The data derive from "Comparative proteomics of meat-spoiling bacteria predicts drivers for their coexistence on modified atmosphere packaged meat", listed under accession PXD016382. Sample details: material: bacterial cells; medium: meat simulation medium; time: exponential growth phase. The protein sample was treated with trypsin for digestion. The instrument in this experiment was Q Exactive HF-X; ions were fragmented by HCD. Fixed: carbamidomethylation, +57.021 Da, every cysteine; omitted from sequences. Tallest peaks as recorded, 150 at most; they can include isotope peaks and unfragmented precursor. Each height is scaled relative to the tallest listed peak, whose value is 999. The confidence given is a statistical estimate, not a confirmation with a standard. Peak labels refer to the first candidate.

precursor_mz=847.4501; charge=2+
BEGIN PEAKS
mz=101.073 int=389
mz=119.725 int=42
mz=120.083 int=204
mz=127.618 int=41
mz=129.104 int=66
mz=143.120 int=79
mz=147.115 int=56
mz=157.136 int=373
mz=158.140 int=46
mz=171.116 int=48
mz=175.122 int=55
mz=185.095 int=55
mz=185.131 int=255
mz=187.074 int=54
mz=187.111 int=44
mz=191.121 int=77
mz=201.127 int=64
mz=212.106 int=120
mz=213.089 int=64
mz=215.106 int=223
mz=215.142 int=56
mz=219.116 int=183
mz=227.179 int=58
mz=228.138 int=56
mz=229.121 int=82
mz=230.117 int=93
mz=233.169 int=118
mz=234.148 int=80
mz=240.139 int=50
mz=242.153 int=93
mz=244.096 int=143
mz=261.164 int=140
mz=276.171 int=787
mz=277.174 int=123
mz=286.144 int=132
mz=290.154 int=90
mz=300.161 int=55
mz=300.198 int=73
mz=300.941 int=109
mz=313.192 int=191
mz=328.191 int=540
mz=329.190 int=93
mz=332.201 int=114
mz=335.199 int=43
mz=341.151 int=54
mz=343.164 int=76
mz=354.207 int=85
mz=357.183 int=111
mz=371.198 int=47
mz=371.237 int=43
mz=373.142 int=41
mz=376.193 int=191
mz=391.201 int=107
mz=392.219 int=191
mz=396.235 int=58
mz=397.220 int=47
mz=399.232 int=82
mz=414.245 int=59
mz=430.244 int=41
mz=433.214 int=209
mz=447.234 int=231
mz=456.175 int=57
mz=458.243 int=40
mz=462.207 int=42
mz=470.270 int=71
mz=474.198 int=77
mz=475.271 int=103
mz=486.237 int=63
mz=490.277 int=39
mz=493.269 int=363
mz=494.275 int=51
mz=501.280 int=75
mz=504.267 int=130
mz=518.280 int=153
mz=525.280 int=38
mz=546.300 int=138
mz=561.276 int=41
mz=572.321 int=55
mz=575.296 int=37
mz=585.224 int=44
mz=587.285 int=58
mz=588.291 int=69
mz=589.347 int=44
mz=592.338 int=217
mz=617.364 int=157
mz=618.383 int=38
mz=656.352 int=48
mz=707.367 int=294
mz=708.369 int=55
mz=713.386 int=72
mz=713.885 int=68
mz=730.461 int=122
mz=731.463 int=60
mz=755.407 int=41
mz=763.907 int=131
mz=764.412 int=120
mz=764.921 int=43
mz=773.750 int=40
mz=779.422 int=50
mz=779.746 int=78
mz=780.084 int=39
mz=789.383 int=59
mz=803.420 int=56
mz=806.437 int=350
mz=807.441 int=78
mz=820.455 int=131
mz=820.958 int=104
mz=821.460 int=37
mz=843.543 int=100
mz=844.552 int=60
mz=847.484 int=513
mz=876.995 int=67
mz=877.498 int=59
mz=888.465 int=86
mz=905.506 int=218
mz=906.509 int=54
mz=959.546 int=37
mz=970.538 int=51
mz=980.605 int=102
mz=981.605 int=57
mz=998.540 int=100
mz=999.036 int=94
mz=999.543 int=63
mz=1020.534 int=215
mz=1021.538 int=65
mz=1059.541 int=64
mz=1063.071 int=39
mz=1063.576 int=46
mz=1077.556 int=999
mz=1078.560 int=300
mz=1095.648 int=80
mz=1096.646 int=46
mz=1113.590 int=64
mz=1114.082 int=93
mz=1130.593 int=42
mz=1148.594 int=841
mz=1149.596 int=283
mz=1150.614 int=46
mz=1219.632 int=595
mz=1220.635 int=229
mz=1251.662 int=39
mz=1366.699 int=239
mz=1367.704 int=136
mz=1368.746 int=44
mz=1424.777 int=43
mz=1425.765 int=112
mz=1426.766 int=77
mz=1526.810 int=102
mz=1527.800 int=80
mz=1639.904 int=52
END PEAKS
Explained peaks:
147.115: y1+ +K
234.148: y2+ +S
335.199: y3+ +T
392.219: y4+ +G
493.269: y5+ +T
592.338: y6+ +V
707.367: y7+ +D
806.437: y8+ +V
905.506: y9+ +V
1020.534: y10+ +D
1077.556: y11+ +G
1148.594: y12+ +A
1219.632: y13+ +A
1366.699: y14+ +F
215.106: b2+ +VD
328.191: b3+ +I
546.300: b5+ +FA
789.383: b8+ +AGD
888.465: b9+ +V
129.104: y1-H2O+
1059.541: y11-H2O+
1130.593: y12-H2O+
656.352: b7-H2O+
187.111: a2+
300.198: a3+
191.121: internal FA-CO
201.127: internal VT
219.116: internal FA
229.121: internal DI
233.169: internal IF-CO
244.096: internal AGD
261.164: internal IF
290.154: internal FAA
332.201: internal IFA
343.164: internal AGDV
371.198: internal GDVV
376.193: internal DIF
120.083: immonium F
494.275: y5+ 13C
708.369: y7+ 13C
807.441: y8+ 13C
906.509: y9+ 13C
1021.538: y10+ 13C
1078.560: y11+ 13C
1149.596: y12+ 13C
1220.635: y13+ 13C
1367.704: y14+ 13C
Candidate: VDIFAAGDVVDVTGTSK (99%)
Mods: none | Molecular formula: C74H120N18O27 | Mass error: +16.9 ppm | Share of listed intensity explained: 48% | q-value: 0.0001 | Protein match: Large ribosomal subunit protein uL3 (rplC, A0A1D2JVA2) | Measured neutral mass: 1692.886 Da | Stretches of unproven order: V1-D2
Looks chimeric with: ALQTEGGEILTGGTDNHLLLLDTR/3 at m/z 846.46, with y1+ 175.122, b2+ 185.131, y2+ 276.171, b3+ 313.192, y3+ 391.201, y6+ 730.461, y7+ 843.543, y8+ 980.605, b11+ 1113.590, y13+ 1424.777